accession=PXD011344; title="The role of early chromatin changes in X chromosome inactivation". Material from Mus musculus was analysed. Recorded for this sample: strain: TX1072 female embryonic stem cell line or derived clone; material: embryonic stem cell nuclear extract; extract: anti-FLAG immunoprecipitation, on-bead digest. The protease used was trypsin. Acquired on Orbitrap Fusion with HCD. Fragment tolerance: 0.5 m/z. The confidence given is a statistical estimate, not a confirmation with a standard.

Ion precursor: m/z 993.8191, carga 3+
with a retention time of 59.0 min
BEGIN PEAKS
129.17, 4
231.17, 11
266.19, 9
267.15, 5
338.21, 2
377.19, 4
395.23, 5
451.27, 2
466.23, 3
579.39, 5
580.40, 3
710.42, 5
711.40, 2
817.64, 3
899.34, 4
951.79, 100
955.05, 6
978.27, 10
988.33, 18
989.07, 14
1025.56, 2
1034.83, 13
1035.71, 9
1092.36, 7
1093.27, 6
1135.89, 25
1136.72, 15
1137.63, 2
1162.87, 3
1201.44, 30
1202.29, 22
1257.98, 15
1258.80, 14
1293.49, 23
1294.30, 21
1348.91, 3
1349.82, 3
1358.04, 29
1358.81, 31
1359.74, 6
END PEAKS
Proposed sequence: KHEALMSDLSAYGSSIQALREQAQSCR (prob. 0.90)
Elemental formula: C123H203N39O43S2 | Calculated monoisotopic mass: 2978.4338 Da | Precursor error: +0.5 ppm | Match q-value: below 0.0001
Labelled peaks: 1201.44 y22++; 1358.04 y25++; 1135.89 y21++ or b21-H2O++; 1293.49 y24++; 1257.98 y23++; 1034.83 y19++; 978.27 y18++; 266.19 b2; 1092.36 y20++; 710.42 b6; 579.39 b5; 395.23 b3; 377.19 b3-H2O; 466.23 b4; 1348.91 y25-H2O++; 817.64 y15++; 1025.56 b9; 711.40 b6 13C